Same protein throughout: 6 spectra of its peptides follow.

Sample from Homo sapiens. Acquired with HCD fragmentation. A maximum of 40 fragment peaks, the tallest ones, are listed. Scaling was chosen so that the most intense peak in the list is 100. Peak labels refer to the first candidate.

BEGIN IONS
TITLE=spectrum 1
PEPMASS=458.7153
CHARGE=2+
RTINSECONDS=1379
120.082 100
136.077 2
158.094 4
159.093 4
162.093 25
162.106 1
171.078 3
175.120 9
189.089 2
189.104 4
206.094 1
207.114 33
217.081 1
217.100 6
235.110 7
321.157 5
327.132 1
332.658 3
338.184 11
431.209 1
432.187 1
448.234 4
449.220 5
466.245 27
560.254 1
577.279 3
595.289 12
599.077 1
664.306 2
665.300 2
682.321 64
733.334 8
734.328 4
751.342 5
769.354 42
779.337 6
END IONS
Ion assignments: 120.082 Imm-F; 136.077 Imm-Y; 158.094 y1-17; 175.120 y1; 207.114 a2; 217.100 b2-18; 235.110 b2; 321.157 y2-17; 332.658 y5-18(2+); 338.184 y2; 448.234 y3-18; 449.220 y3-17; 466.245 y3; 577.279 y4-18; 595.289 y4; 664.306 y5-18; 665.300 y5-17; 682.321 y5; 751.342 y6-18; 769.354 y6
Putative IDs:
- FSSEQYR - high

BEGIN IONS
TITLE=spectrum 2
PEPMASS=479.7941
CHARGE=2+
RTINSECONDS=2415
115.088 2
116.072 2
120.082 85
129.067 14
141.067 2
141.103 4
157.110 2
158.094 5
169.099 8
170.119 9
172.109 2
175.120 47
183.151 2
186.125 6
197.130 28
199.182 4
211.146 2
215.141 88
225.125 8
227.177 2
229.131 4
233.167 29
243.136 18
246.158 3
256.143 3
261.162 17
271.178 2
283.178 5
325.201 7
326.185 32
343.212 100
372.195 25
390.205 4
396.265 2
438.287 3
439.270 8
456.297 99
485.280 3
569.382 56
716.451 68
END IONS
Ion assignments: 120.082 Imm-F; 141.103 int(PA-28); 157.110 y1-18; 158.094 y1-17; 169.099 int(PA); 175.120 y1; 183.151 int(LP-28); 199.182 int(LL-28); 211.146 int(LP); 215.141 a2; 225.125 b2-18; 227.177 int(LL); 229.131 y2-17; 233.167 int(IF-28); 243.136 b2; 246.158 y2; 261.162 int(IF); 325.201 y3-18; 326.185 y3-17; 343.212 y3; 372.195 b3-18; 390.205 b3; 438.287 y4-18; 439.270 y4-17; 456.297 y4; 485.280 b4-18; 569.382 y5; 716.451 y6
Putative IDs:
- EIFLLPAR - high

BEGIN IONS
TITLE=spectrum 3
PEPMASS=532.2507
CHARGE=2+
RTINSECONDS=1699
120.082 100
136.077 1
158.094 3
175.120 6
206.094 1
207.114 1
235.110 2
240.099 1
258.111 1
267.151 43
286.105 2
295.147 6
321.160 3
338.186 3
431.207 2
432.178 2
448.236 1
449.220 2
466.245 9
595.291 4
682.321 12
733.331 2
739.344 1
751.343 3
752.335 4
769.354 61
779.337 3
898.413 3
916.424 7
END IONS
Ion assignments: 120.082 Imm-F; 136.077 Imm-Y; 158.094 y1-17; 175.120 y1; 207.114 int(FS-28); 235.110 int(FS); 240.099 int(EQ-18); 258.111 int(EQ); 267.151 a2; 295.147 b2; 321.160 y2-17; 338.186 y2; 432.178 int(SSEQ); 448.236 y3-18; 449.220 y3-17; 466.245 y3; 595.291 y4; 682.321 y5; 751.343 y6-18; 769.354 y6; 898.413 y7-18; 916.424 y7
Putative IDs:
- FFSSEQYR - high

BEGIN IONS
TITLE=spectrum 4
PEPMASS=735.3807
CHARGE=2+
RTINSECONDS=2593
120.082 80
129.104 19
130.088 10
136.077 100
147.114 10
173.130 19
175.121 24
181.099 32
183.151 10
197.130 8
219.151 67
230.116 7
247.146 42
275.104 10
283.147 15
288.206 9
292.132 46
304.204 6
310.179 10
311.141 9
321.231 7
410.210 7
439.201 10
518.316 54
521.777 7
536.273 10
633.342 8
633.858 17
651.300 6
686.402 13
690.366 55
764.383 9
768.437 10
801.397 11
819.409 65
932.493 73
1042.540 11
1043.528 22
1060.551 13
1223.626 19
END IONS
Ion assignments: 120.082 Imm-F; 136.077 Imm-Y; 175.121 y1; 219.151 a2; 247.146 b2; 283.147 int(FY-28); 288.206 y2; 292.132 int(YQ); 311.141 int(FY); 410.210 b3; 439.201 int(FYQ); 518.316 y4; 521.777 y9-18(2+); 633.342 y5; 690.366 y6; 801.397 y7-18; 819.409 y7; 932.493 y8; 1042.540 y9-18; 1043.528 y9-17; 1060.551 y9; 1223.626 y10
Putative IDs:
- VFYQLEGDMVLR - high

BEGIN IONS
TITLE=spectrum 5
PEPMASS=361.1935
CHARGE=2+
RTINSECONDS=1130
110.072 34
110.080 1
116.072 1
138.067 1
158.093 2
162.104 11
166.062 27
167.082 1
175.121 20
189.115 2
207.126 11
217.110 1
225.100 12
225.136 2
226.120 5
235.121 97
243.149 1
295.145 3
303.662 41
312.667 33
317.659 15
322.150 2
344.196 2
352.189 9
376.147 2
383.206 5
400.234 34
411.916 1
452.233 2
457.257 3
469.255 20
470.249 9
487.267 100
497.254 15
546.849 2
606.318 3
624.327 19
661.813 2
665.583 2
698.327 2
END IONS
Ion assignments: 110.072 Imm-H; 158.093 y1-17; 175.121 y1; 207.126 a2; 217.110 b2-18; 225.100 int(HS); 226.120 int(PQ); 235.121 b2; 303.662 y5-18(2+); 312.667 y5(2+); 322.150 b3; 352.189 precursor-18(2+); 383.206 y3-17; 400.234 y3; 469.255 y4-18; 487.267 y4; 606.318 y5-18; 624.327 y5
Putative IDs:
- PHSPQR - fairly high

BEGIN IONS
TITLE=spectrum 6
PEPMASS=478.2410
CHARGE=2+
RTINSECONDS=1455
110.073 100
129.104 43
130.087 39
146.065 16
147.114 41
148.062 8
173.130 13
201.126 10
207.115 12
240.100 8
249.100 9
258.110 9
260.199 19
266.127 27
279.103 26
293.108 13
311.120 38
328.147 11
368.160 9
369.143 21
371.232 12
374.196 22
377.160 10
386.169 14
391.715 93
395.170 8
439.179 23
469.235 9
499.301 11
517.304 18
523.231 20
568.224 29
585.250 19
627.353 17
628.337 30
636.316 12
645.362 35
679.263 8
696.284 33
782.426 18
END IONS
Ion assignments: 110.073 Imm-H; 129.104 y1-18; 130.087 y1-17; 146.065 a1; 147.114 y1; 240.100 int(QE-18); 258.110 int(QE); 260.199 y2; 266.127 int(HQ); 293.108 b2-18; 311.120 b2; 368.160 int(QEQ-18); 371.232 y3-17; 377.160 int(HQE-18); 386.169 int(QEQ); 391.715 y6(2+); 395.170 int(HQE); 439.179 b3; 469.235 precursor-18(2+); 517.304 y4; 523.231 int(HQEQ); 568.224 b4; 627.353 y5-18; 628.337 y5-17; 645.362 y5; 679.263 b5-17; 696.284 b5; 782.426 y6
Putative IDs:
- (+42.01)-MHQEQLK - high

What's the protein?
3-hydroxyanthranilate 3,4-dioxygenase (HAAO, P46952).

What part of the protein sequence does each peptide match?
MHQEQLK (27-33), VFYQLEGDMVLR (54-65), EIFLLPAR (81-88), PHSPQR (90-95), FFSSEQYR (148-155), FSSEQYR (149-155).

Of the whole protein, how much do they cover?
14% (41 of 286 residues).